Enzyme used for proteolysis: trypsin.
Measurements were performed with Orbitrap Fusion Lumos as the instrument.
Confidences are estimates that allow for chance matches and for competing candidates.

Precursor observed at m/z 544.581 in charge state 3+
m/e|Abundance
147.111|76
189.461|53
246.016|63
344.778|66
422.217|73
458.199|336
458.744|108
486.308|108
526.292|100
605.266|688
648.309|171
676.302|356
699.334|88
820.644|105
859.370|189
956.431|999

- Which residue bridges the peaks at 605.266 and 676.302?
  The separation is 71.036, consistent with alanine (A) at residue mass 71.037.

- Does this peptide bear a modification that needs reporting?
  Yes. What should be reported: carbamidomethylation on C8.

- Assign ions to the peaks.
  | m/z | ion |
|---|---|
| 147.111 | y1 |
| 458.199 | b4 |
| 605.266 | b5 |
| 648.309 | a6 |
| 676.302 | b6 |
| 699.334 | y5 |
| 859.370 | y6 |
| 956.431 | y7 |

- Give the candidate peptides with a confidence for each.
  RGEDFAPC[+57.0215]NYFQK
Conf.: confident